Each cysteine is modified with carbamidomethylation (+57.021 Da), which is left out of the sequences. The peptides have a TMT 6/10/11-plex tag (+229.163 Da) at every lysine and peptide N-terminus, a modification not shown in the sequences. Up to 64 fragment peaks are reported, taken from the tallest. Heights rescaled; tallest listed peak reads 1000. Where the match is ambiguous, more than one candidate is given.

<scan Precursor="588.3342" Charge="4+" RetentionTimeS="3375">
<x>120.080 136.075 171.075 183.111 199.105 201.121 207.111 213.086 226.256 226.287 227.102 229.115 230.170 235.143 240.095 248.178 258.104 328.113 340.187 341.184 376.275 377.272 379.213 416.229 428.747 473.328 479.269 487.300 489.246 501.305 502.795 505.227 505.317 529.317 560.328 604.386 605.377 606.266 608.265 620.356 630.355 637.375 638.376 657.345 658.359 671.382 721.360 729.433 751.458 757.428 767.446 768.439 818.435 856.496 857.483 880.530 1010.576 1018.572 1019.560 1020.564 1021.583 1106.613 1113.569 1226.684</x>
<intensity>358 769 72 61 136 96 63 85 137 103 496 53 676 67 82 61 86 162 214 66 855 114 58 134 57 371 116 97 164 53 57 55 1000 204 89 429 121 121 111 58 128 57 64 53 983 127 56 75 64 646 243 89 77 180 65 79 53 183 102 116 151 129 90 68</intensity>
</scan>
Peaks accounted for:
y1+ 376.275
y2+ 505.317
y3+ 604.386
y4+ 767.446
y5+ 880.530
b2+ 416.229
b3+ 529.317
b4+ 658.359
b5+ 757.428
b6+ 856.496
b10-H2O+ 1226.684
a5+ 729.433
internal VT-H2O 183.111
internal PE-CO 199.105
internal VT 201.121
internal PE 227.102
internal EV 229.115
internal LPE 340.187
immonium Y 136.075
cleaved tag 230.170
Possible sequences:
* GEIEVVTSSLPELYVEK (99%)
Modifications: only the fixed ones | Calculated monoisotopic mass: 2349.3085 Da | Explained intensity: 62% | Bonds covered: 10 of 16 | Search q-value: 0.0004 | Protein match: Periodic tryptophan protein 2 homolog (PWP2, Q15269) | Protein positions: 785-801 | Protein's organism: Homo sapiens | Precursor neutral mass: 2349.308 Da | Order not shown by the fragments: G1-E2, T7-E12

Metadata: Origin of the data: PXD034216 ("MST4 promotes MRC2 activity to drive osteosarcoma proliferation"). Derived from Homo sapiens. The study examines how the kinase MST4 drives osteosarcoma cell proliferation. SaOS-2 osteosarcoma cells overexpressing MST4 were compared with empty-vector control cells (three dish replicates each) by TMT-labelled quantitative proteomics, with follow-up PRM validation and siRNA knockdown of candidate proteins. Recorded for this sample: strain: SaOS-2; material: osteosarcoma cells; tmt mix: MST4 overexpression and empty vector control, three replicates each. Proteins were digested with trypsin. MS instrument: Orbitrap Fusion | fragmentation: HCD.